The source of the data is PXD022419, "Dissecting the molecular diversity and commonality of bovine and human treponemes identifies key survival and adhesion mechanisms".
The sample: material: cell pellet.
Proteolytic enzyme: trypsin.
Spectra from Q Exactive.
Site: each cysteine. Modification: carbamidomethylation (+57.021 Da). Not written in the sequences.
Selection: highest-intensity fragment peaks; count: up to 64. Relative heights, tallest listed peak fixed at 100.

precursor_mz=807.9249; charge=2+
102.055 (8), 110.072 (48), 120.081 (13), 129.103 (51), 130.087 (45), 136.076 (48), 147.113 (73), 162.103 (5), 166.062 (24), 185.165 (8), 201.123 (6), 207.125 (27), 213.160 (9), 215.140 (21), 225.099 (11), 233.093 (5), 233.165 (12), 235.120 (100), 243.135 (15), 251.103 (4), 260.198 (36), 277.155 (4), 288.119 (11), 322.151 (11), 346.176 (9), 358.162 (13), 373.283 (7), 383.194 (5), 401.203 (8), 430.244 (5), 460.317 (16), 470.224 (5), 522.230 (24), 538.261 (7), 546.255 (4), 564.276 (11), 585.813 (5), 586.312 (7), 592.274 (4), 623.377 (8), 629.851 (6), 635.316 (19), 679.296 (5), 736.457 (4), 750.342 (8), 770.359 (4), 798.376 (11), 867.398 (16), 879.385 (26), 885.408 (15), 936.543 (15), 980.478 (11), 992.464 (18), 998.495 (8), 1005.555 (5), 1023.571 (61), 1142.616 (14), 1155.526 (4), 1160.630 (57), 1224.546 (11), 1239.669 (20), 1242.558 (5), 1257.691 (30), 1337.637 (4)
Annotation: imm E at 102.055, imm H at 110.072, y1-18 at 129.103, y1-17 at 130.087, imm Y at 136.076, y1 at 147.113, int(SL) at 201.123, int(PH-28) at 207.125, a2 at 215.140, int(HS) at 225.099, int(YS-18) at 233.093, int(PH) at 235.120, b2 at 243.135, int(YS) at 251.103, y2 at 260.198, int(LY) at 277.155, int(SAE) at 288.119, int(PHS) at 322.151, b3 at 358.162, y3 at 373.283, int(SAEL) at 401.203, y4 at 460.317, int(PHSAE) at 522.230, a5 at 564.276, b5 at 592.274, y5 at 623.377, int(PHSAEL) at 635.316, b6 at 679.296, y6 at 736.457, b7 at 750.342, b8 at 879.385, y8 at 936.543, b9 at 992.464, y9-18 at 1005.555, y9 at 1023.571, y10-18 at 1142.616, b10 at 1155.526, y10 at 1160.630, b11-18 at 1224.546, y11-18 at 1239.669, b11 at 1242.558, y11 at 1257.691, b12-18 at 1337.637
Best candidate: IEDPHSAELYSLIK - confident
Calculated monoisotopic mass: 1613.8301 Da
Mass error: +3.2 ppm
Bonds covered: 12 of 13
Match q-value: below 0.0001
Source protein: Probable sugar-binding periplasmic protein (FUT82_15225, A0A0B7GUY2)
Protein positions: 351-364
Observed mass: 1613.835 Da